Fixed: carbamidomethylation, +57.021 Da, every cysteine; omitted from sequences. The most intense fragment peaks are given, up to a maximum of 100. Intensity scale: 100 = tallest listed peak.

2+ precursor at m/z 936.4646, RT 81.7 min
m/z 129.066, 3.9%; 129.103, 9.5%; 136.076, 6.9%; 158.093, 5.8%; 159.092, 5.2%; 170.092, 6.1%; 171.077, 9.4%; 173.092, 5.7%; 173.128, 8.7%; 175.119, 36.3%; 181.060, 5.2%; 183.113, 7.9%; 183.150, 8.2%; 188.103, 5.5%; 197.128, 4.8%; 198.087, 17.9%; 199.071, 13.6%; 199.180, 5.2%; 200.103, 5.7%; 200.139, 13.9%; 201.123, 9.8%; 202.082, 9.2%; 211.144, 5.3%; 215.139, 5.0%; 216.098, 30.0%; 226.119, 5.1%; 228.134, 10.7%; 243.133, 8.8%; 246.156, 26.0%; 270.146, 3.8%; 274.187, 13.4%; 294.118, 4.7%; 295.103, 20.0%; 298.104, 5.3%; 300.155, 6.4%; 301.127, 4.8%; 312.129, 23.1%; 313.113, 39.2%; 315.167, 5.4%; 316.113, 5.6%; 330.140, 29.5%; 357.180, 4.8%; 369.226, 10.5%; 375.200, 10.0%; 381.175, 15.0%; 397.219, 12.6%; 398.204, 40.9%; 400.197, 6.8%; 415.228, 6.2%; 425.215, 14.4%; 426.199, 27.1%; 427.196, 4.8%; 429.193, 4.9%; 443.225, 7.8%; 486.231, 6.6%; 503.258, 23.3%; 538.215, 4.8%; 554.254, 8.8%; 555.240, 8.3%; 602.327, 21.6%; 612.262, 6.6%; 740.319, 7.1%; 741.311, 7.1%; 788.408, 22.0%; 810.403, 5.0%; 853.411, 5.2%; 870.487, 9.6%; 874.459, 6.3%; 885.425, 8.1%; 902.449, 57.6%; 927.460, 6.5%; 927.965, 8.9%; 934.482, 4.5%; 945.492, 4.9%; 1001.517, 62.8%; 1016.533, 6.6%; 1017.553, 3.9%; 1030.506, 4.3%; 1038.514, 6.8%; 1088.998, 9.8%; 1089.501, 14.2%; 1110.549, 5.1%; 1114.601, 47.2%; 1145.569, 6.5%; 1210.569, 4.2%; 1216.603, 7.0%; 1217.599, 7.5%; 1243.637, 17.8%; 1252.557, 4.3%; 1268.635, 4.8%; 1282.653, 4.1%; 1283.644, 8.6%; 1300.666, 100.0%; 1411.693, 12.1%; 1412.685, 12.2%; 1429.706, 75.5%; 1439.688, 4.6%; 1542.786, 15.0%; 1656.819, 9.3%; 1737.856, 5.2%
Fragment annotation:
mz,ion
1300.666,y11
1429.706,y12
1001.517,y8
902.449,y7
1114.601,y9
313.113,b3-NH3
175.119,y1
216.098,b2
330.140,b3
426.199,b4-NH3
246.156,y2
503.258,y4
312.129,b3-H2O
788.408,y6
602.327,y5
198.087,b2-H2O
1243.637,y10
1542.786,y13
425.215,b4-H2O
200.139,int. NI-CO
199.071,b2-NH3
1412.685,y12-NH3
1411.693,y12-H2O
228.134,int. NI
375.200,y3
202.082,int. SN
927.965,parent-H2O²⁺ M+1
243.133,int. IE
554.254,b5-H2O
1283.644,y11-NH3
555.240,b5-NH3
885.425,y7-NH3
443.225,b4
740.319,b7-H2O
741.311,b7-NH3
400.197,int. VNW
612.262,b6-NH3
486.231,y4-NH3
927.460,parent-H2O²⁺
300.155,int. IEG
415.228,a4
158.093,y1-NH3
316.113,int. EGE
188.103,a2
315.167,int. SNI
298.104,int. EGE-H2O
159.092,W immonium
853.411,b8-H2O
215.139,int. IE-CO
357.180,int. NIE
301.127,int. NW
1282.653,y11-H2O
Ranking:
  QSNIEGEIVNWVQEAR - 50%
  QSNIEGELVNWVQEAR - 50%
Leucine and isoleucine cannot be told apart here.
Neutral mass: 1870.915 Da

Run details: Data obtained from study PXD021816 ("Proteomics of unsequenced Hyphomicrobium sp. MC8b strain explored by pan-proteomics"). In terms of species, the sample is from Hyphomicrobium sp. MC8b. Recorded for this sample: strain: MC8b; material: cells; medium: mineral minimal medium; time: exponential phase; genome: PRJEB40967. Digestion of the proteins employed trypsin. MS used: Q Exactive HF.